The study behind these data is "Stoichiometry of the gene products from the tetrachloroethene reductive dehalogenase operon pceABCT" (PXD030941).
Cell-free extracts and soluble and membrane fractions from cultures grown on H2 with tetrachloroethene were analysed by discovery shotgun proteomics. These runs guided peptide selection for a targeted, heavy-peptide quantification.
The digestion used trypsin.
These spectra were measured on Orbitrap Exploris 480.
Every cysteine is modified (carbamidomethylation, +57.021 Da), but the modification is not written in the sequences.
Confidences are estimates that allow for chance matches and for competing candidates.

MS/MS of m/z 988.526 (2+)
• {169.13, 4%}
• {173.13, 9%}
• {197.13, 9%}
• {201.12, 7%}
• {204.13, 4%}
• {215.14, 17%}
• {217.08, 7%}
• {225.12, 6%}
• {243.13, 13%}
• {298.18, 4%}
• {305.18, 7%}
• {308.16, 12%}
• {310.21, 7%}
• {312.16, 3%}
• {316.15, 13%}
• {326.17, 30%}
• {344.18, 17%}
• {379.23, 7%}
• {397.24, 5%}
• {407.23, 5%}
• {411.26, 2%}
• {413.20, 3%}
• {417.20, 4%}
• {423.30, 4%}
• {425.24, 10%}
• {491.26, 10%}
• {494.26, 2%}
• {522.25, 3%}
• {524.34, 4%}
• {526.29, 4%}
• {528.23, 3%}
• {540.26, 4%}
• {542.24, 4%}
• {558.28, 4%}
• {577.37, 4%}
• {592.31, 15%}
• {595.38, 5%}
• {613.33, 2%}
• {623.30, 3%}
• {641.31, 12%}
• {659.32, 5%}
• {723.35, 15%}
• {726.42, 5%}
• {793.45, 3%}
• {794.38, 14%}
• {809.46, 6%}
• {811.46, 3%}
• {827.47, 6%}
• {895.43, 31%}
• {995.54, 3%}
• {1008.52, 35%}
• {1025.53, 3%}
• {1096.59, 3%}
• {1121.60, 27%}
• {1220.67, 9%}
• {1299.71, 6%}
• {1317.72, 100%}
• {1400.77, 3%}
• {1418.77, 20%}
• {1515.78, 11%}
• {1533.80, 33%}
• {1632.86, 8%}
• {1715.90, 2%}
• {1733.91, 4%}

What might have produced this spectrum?
1. ELTVDTPVIITAMTWTGK - very high

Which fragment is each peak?
internal-PV-CO 169.13
internal-TV-CO 173.13
internal-PV 197.13
internal-TV 201.12
y2+ 204.13
a2+ 215.14
internal-DT 217.08
b2-H2O+ 225.12
b2+ 243.13
internal-TPV 298.18
y3+ 305.18
internal-PVI 310.21
internal-TVD 316.15
b3-H2O+ 326.17
b3+ 344.18
internal-TPVI 411.26
internal-VDTP 413.20
internal-TVDT 417.20
internal-PVII 423.30
b4-H2O+ 425.24
y4+ 491.26
internal-PVIIT 524.34
b5-H2O+ 540.26
b5+ 558.28
y5+ 592.31
internal-PVIITA 595.38
b6-H2O+ 641.31
y6+ 723.35
y7+ 794.38
y8+ 895.43
y9+ 1008.52
y10+ 1121.60
y11+ 1220.67
y12-H2O+ 1299.71
y12+ 1317.72
y13-H2O+ 1400.77
y13+ 1418.77
y14-H2O+ 1515.78
y14+ 1533.80
y15+ 1632.86
y16-H2O+ 1715.90
y16+ 1733.91